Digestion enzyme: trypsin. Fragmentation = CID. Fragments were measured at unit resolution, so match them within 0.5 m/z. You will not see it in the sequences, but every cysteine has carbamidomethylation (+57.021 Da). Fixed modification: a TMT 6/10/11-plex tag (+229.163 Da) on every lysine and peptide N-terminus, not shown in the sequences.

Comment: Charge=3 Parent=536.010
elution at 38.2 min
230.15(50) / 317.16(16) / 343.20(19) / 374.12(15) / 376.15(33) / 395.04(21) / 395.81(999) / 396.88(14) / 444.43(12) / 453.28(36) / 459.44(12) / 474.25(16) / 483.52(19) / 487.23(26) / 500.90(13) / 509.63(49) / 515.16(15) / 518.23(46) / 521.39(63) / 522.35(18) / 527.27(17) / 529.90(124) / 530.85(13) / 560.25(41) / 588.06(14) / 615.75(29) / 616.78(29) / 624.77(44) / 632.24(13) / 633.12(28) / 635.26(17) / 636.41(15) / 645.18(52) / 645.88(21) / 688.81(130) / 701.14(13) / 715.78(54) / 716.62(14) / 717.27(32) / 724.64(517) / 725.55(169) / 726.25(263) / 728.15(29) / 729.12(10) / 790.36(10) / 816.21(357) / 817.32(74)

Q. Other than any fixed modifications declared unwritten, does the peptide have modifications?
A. The answer is no.

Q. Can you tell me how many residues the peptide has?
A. 9 residues.

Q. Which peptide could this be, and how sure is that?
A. SGITLDGKK, probability 0.99

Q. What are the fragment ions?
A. 376.15 -> y_1 | 395.81 -> y_3^2+ | 453.28 -> y_4^2+ | 487.23 -> b_3 | 529.90 -> parent-H2O^3+ | 615.75 -> b_8^2+ | 816.21 -> b_6 | 817.32 -> b_6 isotope